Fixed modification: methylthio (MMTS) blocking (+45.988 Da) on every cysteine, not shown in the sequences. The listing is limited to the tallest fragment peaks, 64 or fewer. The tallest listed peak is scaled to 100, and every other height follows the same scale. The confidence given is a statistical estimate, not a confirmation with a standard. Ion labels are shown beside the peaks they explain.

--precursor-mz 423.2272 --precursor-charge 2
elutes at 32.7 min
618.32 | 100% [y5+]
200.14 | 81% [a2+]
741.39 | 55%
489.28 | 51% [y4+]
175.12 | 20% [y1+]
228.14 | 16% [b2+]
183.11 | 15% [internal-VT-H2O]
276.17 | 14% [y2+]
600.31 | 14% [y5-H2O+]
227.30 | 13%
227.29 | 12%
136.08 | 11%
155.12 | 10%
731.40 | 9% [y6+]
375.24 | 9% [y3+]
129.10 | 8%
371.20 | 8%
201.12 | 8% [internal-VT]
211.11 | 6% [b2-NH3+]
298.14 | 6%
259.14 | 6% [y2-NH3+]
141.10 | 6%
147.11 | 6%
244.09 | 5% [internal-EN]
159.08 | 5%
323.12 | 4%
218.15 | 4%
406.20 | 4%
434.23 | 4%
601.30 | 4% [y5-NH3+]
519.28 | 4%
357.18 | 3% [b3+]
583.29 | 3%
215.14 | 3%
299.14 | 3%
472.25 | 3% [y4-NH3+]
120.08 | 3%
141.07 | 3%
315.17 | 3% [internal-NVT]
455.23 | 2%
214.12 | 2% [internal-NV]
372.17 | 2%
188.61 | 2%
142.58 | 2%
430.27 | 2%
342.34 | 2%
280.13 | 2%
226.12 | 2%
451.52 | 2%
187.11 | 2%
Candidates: {"NLENVTR": "99%"}
Modified residues: none | Formula: C34H60N12O13 | Theoretical neutral mass: 844.4403 Da | Precursor mass error: -0.5 ppm | Bond coverage: 6 of 6 | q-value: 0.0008

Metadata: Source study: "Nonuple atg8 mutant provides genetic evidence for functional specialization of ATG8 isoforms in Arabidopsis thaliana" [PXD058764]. This sample is of Arabidopsis thaliana origin. The sample: strain: Col-0; material: seedlings, 7-day-old; extract: streptavidin pull-down of biotinylated proteins, on-bead trypsin digest. Cleavage enzyme: trypsin. Fragmentation: HCD; instrument: Orbitrap Exploris 480.